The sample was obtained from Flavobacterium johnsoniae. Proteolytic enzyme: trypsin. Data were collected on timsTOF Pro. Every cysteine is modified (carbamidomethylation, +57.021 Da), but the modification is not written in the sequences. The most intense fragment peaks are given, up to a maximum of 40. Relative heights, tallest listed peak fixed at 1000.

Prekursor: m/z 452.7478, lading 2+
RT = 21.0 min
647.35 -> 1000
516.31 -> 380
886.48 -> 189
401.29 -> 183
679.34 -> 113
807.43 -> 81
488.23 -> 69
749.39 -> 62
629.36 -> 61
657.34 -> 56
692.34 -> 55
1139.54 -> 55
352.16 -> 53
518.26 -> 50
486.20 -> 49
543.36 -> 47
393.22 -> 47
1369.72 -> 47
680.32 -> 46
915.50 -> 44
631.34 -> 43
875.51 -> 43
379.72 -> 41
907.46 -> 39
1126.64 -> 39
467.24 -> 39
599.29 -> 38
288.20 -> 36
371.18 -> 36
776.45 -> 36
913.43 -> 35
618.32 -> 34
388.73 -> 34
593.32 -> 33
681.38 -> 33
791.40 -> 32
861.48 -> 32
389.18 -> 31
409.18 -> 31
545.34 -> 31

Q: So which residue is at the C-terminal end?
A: It is arginine (R).

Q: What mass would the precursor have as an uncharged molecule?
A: First m/z − 1.00728, then × 2: 903.481 Da.

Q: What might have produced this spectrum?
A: EKMDILR (prob. 98%)

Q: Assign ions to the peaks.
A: y2 288.20; y3 401.29; y4 516.31; y5 647.35; b3 389.18; y6-NH3^2 379.72; b3-H2O 371.18; b4-H2O 486.20; b5-H2O 599.29

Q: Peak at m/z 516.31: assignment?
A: At m/z 516.31 the ion is y4, which denotes the last 4 residues (DILR), charge 1+.

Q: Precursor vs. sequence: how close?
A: Compared with the calculated m/z (452.7497), the error amounts to -4.1 ppm.

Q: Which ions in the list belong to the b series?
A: b3.

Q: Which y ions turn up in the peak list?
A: y2, y3, y4 and y5.